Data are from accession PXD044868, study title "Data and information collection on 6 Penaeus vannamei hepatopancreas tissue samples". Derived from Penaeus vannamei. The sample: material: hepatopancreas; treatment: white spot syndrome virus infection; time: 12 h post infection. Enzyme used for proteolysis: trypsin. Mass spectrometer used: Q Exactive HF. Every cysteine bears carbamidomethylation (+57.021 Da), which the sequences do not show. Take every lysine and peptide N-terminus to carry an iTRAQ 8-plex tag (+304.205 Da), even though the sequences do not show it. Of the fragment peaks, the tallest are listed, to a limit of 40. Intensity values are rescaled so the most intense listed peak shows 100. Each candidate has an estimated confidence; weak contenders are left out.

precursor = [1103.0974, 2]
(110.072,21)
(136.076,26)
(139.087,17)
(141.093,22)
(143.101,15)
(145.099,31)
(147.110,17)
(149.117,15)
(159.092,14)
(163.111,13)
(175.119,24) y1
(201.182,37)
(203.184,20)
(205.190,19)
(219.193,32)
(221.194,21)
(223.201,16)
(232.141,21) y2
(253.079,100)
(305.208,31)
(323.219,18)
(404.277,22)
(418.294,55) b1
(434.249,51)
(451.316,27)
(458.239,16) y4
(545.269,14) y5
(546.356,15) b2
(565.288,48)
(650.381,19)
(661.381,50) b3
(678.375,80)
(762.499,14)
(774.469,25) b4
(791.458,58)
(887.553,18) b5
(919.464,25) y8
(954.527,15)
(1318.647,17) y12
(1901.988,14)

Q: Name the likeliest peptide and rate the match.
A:
- LQDIIVQGDQVFSPEGR - 99%

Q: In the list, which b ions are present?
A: b1, b2, b3, b4 and b5.

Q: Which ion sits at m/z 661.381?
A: m/z 661.381 represents b3, namely the first 3 residues (LQD), charge 1+.

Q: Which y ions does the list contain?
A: y1, y2, y4, y5, y8 and y12.